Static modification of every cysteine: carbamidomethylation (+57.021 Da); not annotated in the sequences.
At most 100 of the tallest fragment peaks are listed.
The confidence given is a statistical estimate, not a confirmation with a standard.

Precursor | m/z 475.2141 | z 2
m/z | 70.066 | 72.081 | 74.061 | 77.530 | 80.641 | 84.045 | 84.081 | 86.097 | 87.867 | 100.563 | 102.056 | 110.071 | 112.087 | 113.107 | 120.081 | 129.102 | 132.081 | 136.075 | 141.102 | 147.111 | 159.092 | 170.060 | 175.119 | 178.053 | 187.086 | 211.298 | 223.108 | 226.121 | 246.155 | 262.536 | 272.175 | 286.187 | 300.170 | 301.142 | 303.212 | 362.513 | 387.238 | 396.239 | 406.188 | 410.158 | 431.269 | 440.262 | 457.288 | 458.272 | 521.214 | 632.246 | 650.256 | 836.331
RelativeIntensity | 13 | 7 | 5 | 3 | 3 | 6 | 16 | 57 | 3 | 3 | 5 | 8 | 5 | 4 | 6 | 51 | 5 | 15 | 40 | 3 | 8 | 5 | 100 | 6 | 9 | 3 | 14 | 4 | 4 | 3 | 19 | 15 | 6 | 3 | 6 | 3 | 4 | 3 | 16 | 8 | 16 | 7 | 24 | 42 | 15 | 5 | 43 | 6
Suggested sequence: LWEDCAR (near certain, 99%)
Modifications: only the fixed ones | Formula: C40H60N12O13S | Explained intensity: 46% | Bonds covered: 6 of 6 | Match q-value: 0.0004 | Protein's organism: Homo sapiens | Measured neutral mass: 948.414 Da | Order not fixed by the main ion series: none
Peak identities: imm(E-H2O) = 84.045, imm(L/I) = 86.097, imm(E) = 102.056, imm(R-NH3) = 112.087, imm(W) = 159.092, y1+ = 175.119, y2+ = 246.155, a2+ = 272.175, b2+ = 300.170, y3+ = 406.188, y6-NH3++ = 410.158, y4+ = 521.214, y5-H2O+ = 632.246, y5+ = 650.256, y6+ = 836.331

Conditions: Organisms in this study: Homo sapiens and Mus musculus. The protein sample was treated with trypsin for digestion. MS/MS acquired on Q Exactive.